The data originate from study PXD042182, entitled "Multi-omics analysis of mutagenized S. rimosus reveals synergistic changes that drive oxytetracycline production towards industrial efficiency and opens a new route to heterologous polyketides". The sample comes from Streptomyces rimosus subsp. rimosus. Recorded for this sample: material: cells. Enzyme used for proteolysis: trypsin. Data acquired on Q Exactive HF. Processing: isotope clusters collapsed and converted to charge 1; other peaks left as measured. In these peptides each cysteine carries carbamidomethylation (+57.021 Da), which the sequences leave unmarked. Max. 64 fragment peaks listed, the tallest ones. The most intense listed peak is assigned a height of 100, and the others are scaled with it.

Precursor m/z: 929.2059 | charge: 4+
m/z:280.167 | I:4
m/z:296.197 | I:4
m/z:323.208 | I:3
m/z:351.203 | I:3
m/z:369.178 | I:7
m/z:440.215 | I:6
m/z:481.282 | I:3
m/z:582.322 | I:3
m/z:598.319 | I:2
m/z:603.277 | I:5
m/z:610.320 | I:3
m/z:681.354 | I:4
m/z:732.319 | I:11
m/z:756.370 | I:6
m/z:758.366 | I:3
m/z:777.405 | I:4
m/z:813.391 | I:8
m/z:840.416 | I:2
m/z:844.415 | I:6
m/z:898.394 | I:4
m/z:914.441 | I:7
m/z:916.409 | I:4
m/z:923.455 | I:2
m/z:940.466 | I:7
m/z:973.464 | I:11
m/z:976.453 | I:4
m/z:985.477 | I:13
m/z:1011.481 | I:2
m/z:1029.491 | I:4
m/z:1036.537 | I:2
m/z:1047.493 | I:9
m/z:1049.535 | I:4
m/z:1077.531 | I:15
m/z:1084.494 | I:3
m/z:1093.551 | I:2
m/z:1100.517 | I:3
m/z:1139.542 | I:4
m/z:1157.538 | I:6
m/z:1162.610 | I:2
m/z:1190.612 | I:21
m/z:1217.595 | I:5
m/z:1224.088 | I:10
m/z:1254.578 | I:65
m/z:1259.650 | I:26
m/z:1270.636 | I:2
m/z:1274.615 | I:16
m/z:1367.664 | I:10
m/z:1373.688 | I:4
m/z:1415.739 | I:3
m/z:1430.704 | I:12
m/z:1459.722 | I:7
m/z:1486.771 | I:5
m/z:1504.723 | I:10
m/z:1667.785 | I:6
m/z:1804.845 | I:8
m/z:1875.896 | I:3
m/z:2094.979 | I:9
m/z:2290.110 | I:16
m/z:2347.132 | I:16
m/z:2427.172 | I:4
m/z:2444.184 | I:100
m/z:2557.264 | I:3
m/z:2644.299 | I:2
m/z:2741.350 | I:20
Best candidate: AGLPAAEAYEPSLPGPVFAAHYHLPGDATGPYTYGR
How sure: 0.99
Molecular formula: C172H245N43O50; Theoretical neutral mass: 3712.7950 Da; Mass error: -0.1 ppm; Intensity explained: 58%; Bond coverage: 18 of 35; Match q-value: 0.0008
Annotated peaks: internal PGPV 351.203 | internal PAAE 369.178 | internal PAAEA 440.215 | b6 481.282 | a7 582.322 | internal PAAEAY 603.277 | b7 610.320 | b8 681.354 | y6 756.370 | y7 813.391 | b9 844.415 | y8 914.441 | b10 973.464 | y9 985.477 | y19^2 1047.493 | b12-18 1139.542 | y12 1254.578 | b13 1270.636 | y14 1504.723 | y15 1667.785 | y16 1804.845 | y17 1875.896 | y21 2290.110 | y23-17 2427.172 | y23 2444.184 | y25 2644.299 | y26 2741.350